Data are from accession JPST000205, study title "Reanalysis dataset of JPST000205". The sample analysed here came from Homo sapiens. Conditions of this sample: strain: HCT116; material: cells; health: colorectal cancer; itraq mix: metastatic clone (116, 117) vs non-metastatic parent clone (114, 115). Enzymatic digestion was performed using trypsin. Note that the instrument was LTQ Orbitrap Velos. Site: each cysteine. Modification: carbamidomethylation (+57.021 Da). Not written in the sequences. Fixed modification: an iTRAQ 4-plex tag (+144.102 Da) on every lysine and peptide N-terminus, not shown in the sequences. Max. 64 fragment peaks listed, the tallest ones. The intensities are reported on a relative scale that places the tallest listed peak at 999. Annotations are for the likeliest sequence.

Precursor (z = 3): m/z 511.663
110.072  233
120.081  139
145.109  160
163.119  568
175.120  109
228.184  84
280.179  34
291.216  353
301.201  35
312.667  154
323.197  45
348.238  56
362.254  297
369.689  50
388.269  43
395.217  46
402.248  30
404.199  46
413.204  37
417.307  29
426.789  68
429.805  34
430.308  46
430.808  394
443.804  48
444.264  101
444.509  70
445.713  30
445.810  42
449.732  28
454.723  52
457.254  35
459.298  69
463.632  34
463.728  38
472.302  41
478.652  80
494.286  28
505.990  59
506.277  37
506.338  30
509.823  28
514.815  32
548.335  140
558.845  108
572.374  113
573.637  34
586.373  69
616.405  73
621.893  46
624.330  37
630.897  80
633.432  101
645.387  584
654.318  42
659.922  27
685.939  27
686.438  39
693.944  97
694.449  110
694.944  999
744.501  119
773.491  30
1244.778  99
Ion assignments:
145.109 whole tag
291.216 y1
323.197 y4++
362.254 y2
417.307 b1
459.298 y5++
472.302 internal AQK
505.990 precursor-NH3+++
514.815 y6-NH3++
548.335 y3
558.845 y7++
586.373 b6++
616.405 b3
621.893 b7++
645.387 y4
Peptide call: KAQKPWAK (0.99)
Mods: only the fixed ones
Share of listed intensity explained: 30%